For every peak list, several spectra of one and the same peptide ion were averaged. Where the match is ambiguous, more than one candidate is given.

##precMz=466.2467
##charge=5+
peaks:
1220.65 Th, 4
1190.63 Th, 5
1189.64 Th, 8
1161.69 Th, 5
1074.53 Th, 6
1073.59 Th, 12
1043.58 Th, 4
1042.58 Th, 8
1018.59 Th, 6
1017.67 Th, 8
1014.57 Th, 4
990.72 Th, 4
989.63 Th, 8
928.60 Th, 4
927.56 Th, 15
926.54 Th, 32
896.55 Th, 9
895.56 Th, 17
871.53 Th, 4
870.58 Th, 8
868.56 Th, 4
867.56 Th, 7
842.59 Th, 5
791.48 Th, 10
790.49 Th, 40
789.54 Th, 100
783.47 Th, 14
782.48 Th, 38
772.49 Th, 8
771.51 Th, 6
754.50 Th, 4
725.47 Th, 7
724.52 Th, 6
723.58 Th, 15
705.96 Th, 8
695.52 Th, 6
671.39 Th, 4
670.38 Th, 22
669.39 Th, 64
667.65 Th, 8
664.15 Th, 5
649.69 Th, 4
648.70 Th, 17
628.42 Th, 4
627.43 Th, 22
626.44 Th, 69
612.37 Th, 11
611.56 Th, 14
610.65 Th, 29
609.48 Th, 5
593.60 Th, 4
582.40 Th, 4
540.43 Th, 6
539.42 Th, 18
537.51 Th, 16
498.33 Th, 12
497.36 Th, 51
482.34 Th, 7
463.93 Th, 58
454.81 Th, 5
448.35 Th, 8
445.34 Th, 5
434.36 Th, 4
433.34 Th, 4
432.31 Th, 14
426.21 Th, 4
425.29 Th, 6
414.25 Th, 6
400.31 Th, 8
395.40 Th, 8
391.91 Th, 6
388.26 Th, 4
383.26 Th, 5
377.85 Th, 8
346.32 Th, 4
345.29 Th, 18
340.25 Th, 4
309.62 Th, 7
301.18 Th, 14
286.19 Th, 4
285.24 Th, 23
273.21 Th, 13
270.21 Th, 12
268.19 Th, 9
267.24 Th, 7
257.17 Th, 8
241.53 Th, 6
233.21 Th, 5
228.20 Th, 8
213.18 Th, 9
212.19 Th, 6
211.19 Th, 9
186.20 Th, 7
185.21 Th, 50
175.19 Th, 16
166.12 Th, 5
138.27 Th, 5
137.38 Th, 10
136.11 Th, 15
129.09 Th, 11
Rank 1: LVGDARPGDLLFFHYSGHGIR [0.99]
Modifications: none
Elemental formula: C107H159N31O28
Share of listed intensity explained: 43%
Bond coverage: 12 of 20
Peak identities: 175.19 = y1; 345.29 = y3; 482.34 = y4; 539.42 = y5; 626.44 = y6; 789.54 = y7; 926.54 = y8; 463.93 = y8(2+); 1073.59 = y9; 537.51 = y9(2+); 1220.65 = y10; 667.65 = y11(2+); 648.70 = y17(3+); 705.96 = y19(3+); 213.18 = b2; 771.51 = y7-H2O; 185.21 = a2; 136.11 = Imm-Y; 540.43 = y5 13C; 627.43 = y6 13C; 790.49 = y7 13C; 927.56 = y8 13C; 1074.53 = y9 13C

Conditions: The specimen is from Zea mays. Fragmented by HCD. Fragment m/z values are accurate only to about 0.5.